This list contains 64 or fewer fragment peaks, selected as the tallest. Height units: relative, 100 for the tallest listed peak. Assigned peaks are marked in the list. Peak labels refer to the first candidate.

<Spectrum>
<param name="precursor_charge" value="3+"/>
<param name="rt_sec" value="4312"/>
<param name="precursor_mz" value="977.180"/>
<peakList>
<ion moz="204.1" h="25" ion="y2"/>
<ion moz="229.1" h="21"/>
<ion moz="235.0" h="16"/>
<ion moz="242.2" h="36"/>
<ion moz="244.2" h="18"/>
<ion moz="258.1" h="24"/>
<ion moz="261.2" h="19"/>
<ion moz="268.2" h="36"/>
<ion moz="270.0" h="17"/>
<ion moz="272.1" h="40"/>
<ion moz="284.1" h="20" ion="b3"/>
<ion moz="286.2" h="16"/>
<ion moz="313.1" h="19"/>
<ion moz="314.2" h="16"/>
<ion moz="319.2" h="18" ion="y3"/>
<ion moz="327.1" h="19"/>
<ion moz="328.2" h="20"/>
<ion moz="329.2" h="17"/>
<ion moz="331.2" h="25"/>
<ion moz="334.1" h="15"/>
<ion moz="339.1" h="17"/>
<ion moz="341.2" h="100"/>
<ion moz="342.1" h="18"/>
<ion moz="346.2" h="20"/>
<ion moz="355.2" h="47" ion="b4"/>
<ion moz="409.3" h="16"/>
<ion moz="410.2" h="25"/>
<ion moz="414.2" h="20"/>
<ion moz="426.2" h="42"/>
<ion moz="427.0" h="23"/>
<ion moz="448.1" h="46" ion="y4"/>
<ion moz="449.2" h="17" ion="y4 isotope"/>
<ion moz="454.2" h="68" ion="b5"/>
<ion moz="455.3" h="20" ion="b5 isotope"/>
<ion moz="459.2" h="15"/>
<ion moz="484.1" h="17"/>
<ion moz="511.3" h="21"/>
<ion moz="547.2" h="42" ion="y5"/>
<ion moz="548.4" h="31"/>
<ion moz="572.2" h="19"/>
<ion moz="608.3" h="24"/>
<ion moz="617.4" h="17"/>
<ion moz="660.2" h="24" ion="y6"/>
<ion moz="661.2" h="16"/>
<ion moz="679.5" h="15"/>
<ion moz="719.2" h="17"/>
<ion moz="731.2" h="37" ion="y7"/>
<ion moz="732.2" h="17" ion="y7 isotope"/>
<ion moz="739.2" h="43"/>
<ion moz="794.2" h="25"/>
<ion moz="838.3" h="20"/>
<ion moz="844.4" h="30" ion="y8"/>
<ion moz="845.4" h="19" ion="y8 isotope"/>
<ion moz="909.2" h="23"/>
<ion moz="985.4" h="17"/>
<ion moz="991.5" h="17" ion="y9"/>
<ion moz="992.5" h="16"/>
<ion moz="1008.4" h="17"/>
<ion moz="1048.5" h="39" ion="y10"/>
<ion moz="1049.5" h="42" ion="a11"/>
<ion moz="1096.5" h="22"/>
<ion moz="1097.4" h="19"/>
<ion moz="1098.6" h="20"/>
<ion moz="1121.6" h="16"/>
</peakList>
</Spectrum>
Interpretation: IGIAVPPSNDIDVFSQDLGFIAIVEDGK, probability 0.90
Mods: none | Theoretical neutral mass: 2928.5121 Da | Intensity explained: 33% | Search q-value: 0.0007 | Source protein: Sulfite reductase [NADPH] hemoprotein beta-component (cysI, O32213) | Position in protein: 218-245 | Measured neutral mass: 2928.518 Da

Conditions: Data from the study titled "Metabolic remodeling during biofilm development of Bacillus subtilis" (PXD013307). The analysed material came from Bacillus subtilis subsp. subtilis NCIB 3610 = ATCC 6051 = DSM 10. Conditions of this sample: strain: NCIB 3610; material: pellicle biofilm cells; time: 28 h. Proteolytic enzyme: trypsin. Precursor fragmentation: HCD. Fragments were measured at unit resolution, so match them within 0.5 m/z.